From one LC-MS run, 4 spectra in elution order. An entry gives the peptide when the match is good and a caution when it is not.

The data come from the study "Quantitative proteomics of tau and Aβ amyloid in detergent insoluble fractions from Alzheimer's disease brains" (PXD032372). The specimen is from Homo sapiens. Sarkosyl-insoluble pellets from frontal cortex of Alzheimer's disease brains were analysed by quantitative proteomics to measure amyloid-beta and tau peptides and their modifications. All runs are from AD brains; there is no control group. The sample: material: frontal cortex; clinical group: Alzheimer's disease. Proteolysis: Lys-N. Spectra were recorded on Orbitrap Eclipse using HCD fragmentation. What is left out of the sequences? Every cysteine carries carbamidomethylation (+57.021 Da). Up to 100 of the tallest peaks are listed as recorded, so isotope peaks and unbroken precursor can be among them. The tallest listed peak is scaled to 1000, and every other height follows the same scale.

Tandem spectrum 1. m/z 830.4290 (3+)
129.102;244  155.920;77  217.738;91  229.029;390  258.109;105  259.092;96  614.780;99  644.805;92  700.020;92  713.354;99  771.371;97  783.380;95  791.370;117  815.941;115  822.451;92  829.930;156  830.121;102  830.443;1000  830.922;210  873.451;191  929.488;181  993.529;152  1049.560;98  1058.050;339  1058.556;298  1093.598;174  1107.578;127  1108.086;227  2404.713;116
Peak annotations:
  258.109 y2-H2O
  259.092 y2-NH3
  815.941 b16 2+
  929.488 b18 2+
  993.529 b19 2+
  1058.050 b20 2+
  1058.556 b20 2+ M+1
  1107.578 b21 2+
  1108.086 b21 2+ M+1
Match: KSGPFGSRRSSAIGIENIQEVQE
Match confidence: 0.60
Lower-ranked matches: something else, probability 0.40

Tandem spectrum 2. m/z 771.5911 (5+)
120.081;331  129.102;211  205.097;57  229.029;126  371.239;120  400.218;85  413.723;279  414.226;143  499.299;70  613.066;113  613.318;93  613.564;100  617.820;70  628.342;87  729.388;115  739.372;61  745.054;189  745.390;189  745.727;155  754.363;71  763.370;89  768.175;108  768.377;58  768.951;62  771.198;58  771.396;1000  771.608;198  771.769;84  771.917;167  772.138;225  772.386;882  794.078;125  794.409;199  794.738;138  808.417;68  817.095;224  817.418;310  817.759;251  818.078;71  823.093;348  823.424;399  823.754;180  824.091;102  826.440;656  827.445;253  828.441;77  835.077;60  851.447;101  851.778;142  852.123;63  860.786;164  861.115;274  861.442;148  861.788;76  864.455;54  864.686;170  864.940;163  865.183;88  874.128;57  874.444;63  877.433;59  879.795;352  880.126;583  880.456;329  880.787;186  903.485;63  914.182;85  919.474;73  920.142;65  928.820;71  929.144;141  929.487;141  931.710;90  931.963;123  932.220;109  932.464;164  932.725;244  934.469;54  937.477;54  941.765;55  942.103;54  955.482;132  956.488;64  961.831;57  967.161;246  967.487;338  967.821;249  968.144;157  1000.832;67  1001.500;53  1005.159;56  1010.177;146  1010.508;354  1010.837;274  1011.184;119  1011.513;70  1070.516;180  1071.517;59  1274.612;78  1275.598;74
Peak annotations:
  120.081 imm(F)
  205.097 internal GF
  371.239 y3
  400.218 b4
  413.723 y7 2+
  414.226 y7 2+ M+1
  499.299 y4
  628.342 y5
  729.388 y6
  745.054 b22 3+
  745.390 b22 3+ M+1
  745.727 b22 3+ M+2
  768.175 precursor-NH3 5+
  768.377 precursor-NH3 5+ M+1
  794.078 b23 3+
  794.409 b23 3+ M+1
  794.738 b23 3+ M+2
  808.417 y7-H2O
  823.093 b24 3+
  823.424 b24 3+ M+1
  823.754 b24 3+ M+2
  824.091 b24 3+ M+3
  826.440 y7
  827.445 y7 M+1
  828.441 y7 M+2
  860.786 b25 3+
  861.115 b25 3+ M+1
  861.442 b25 3+ M+2
  879.795 b26 3+
  880.126 b26 3+ M+1
  880.456 b26 3+ M+2
  880.787 b26 3+ M+3
  928.820 b27 3+
  937.477 y8-H2O
  955.482 y8
  956.488 y8 M+1
  967.161 b28 3+
  1000.832 y28 3+
  1010.177 b29 3+
  1010.508 b29 3+ M+1
  1010.837 b29 3+ M+2
  1070.516 y9
  1071.517 y9 M+1
  1274.612 y11
Match: KGVDPNSRNSSRVLRPPGGGSNFSLGFDEPTEQPVR
Match confidence: 0.90
Lower-ranked matches: none
PTMs: none | Taxon: Homo sapiens

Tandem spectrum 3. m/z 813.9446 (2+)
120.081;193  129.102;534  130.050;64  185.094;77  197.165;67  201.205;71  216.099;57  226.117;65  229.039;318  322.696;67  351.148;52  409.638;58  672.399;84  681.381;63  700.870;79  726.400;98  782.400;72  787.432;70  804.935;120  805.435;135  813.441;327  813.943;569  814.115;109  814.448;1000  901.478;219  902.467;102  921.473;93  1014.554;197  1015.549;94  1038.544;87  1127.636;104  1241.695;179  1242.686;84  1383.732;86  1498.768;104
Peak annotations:
  130.050 y1-H2O
  226.117 b2-H2O
  672.399 y6
  726.400 b7
  787.432 y7
  804.935 precursor-H2O 2+
  805.435 precursor-NH3 2+
  813.943 precursor 2+
  814.448 precursor 2+ M+1
  901.478 y8
  1014.554 y9
  1015.549 y9 M+1
  1127.636 y10
  1241.695 y11
  1383.732 y13
  1498.768 y14
Match: KDAANLLNDALAIRE
Match confidence: 0.99
Lower-ranked matches: none
PTMs: none | Taxon: Homo sapiens

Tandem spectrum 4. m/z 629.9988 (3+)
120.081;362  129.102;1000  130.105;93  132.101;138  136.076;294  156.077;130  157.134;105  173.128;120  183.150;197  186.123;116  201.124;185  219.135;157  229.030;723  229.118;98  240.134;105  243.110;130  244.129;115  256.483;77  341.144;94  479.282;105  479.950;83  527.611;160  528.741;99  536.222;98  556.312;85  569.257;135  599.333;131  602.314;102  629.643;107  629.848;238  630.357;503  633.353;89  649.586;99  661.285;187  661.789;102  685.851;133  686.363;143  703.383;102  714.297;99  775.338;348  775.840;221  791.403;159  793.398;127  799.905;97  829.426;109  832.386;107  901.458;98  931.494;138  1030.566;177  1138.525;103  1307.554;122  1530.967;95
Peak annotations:
  120.081 imm(F)
  129.102 b2 2+
  132.101 y1
  201.124 y2-H2O
  219.135 y2
  341.144 internal PGGE
  569.257 internal PGGEID
  685.851 b13 2+
  686.363 b6-H2O
  791.403 b15-NH3 2+
  799.905 b15 2+
  931.494 b8
  1030.566 b9
Match: KKQGFDLNVPGGEIDASL
Match confidence: 0.90
Lower-ranked matches: none
PTMs: none | Taxon: Homo sapiens